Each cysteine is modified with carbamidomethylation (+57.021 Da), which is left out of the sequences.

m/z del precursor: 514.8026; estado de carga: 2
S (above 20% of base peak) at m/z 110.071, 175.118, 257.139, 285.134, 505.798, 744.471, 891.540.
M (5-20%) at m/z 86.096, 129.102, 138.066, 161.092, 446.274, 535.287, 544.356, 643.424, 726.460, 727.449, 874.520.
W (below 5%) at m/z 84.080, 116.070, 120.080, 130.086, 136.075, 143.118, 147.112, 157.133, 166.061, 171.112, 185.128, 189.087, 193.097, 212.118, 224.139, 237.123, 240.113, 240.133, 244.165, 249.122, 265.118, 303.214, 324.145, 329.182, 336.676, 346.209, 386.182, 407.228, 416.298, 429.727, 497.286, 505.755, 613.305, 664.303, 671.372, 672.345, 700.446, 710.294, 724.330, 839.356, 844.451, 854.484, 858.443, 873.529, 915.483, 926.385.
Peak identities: 175.118 (y1 +R) | 303.214 (y2 +K) | 416.298 (y3 +L) | 544.356 (y4 +Q) | 643.424 (y5 +V) | 744.471 (y6 +T) | 891.540 (y7 +F) | 446.274 (y7(2+)) | 285.134 (b2 +HF) | 386.182 (b3 +T) | 613.305 (b5 +VQ) | 854.484 (b7 +LK) | 726.460 (y6-H2O) | 727.449 (y6-NH3) | 873.529 (y7-H2O) | 874.520 (y7-NH3) | 257.139 (a2) | 505.798 (p-H2O(2+)) | 249.122 (int. FT) | 329.182 (int. TVQ) | 84.080 (imm. K-NH3) | 86.096 (imm. L/I) | 110.071 (imm. H) | 120.080 (imm. F)
Top candidate: HFTVQLKR (0.99)
Mods: none
Elemental formula: C47H77N15O11
Precursor neutral mass: 1027.591 Da

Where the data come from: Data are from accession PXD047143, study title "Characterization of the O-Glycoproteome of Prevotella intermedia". Species: Prevotella intermedia ATCC 25611 = DSM 20706. Experimental condition: strain: ATCC 25611. The protease here was trypsin. Instrument = Orbitrap Fusion Lumos.